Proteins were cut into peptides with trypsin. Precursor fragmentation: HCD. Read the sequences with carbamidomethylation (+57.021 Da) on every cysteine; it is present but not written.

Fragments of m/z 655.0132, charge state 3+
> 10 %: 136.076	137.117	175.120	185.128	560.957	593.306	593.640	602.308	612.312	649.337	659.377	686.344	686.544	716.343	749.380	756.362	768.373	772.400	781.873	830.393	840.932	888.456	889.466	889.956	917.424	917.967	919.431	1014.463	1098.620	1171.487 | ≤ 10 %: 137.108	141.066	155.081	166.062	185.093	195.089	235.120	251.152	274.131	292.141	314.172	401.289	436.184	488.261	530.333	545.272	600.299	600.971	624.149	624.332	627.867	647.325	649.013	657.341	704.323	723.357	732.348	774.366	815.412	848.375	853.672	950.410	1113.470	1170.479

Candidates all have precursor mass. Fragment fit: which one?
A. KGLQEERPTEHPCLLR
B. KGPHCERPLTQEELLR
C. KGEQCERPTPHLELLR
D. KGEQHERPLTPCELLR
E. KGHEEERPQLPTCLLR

The answer is B, KGPHCERPLTQEELLR. The counts of b and y ions that match are 5 for A, 11 for B, 6 for C, 7 for D and 5 for E.

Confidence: 0.99
Peak labels: 175.120 = y1, 401.289 = y3, 530.333 = y4, 659.377 = y5, 1098.620 = y9, 627.867 = y10²⁺, 772.400 = y12²⁺, 840.932 = y13²⁺, 560.957 = y13³⁺, 889.466 = y14²⁺, 593.306 = y14³⁺, 917.967 = y15²⁺, 612.312 = y15³⁺, 781.873 = b13²⁺, 848.375 = b7-NH3, 649.013 = p-H2O³⁺, 649.337 = p-NH3³⁺, 155.081 = GP internal, 235.120 = PH internal, 292.141 = GPH internal